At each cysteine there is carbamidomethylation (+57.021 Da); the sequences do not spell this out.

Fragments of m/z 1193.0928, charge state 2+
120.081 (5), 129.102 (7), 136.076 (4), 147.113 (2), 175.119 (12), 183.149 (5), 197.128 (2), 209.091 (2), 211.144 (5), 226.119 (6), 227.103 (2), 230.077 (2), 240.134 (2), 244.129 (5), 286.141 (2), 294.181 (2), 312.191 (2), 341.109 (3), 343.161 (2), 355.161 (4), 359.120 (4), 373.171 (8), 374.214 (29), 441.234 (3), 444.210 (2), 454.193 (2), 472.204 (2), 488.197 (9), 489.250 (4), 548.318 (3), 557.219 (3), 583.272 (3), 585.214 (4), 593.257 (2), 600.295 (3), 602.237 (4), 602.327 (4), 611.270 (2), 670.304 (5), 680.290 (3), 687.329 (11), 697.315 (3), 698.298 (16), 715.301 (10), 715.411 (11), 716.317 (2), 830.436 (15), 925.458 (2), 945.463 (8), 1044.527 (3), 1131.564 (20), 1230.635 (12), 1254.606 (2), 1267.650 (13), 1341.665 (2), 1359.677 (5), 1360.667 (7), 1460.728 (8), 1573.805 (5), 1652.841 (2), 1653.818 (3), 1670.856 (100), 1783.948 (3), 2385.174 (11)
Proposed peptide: DKEDNLPLTEVSVDDILDAQR
How sure: firm, 99%
Close rivals: none in contention
Formula: C100H165N27O40 | Precursor error: +0.1 ppm | Explained intensity: 78% | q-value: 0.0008 | Measured neutral mass: 2384.171 Da | Residues the ladder does not order: D1-K2, A19-Q20
Fragment ions: y15 = 1670.856; y3 = 374.214; y10 = 1131.564; b6-NH3 = 698.298; y7 = 830.436; y11 = 1230.635; y1 = 175.119; y6 = 715.411; p = 2385.174; b4 = 488.197; y8 = 945.463; y13 = 1460.728; b3 = 373.171; b2-H2O = 226.119; y14 = 1573.805; int LP = 211.144; y12 = 1359.677; b2 = 244.129; int LP-CO = 183.149; b5 = 602.237; int EDN = 359.120; b5-NH3 = 585.214; y4 = 489.250; y5 = 602.327; b3-H2O = 355.161; y16 = 1783.948; int EDN-H2O = 341.109; y15-NH3 = 1653.818; b6-H2O = 697.315; y9 = 1044.527; int PLTE = 441.234; y15-H2O = 1652.841; int DN = 230.077; int PLT = 312.191; int EDNL = 472.204; int PLT-H2O = 294.181; b8 = 925.458; b2-NH3 = 227.103; b12 = 1341.665; b11 = 1254.606; int DNL = 343.161

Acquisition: Species in the dataset: Spodoptera frugiperda and Trichoplusia ni. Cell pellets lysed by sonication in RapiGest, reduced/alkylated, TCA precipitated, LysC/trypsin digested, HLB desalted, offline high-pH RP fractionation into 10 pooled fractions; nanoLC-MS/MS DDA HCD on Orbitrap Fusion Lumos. The sample: strain: Sf21; material: cells; extract: tryptic peptides, high pH reversed-phase prefractionated; method: MaxQuant Andromeda peak list, HCD FTMS. Digestion enzyme: trypsin. Where isotope peaks gave a fragment's charge, it was converted to its singly charged m/z.